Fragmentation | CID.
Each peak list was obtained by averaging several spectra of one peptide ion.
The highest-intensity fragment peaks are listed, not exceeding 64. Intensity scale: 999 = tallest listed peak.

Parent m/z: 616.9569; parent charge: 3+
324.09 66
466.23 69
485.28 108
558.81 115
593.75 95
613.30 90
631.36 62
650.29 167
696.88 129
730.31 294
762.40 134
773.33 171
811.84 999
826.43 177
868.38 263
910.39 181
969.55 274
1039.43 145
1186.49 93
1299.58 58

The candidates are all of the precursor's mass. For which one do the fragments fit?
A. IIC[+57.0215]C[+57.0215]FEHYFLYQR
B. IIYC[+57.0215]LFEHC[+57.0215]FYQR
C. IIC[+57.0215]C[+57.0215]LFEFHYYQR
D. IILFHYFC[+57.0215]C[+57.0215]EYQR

Answer: B
Count the b and y ions that match: 3 for A, 12 for B, 3 for C and 3 for D.

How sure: 99%
Fragment ions:
324.09,int(YC[+57.0215])
466.23,y3
593.75,y8^2+
613.30,y4
650.29,y9^2+
730.31,y10^2+
773.33,y5
811.84,y11^2+
868.38,y12^2+
910.39,y6
1039.43,y7
1186.49,y8
1299.58,y9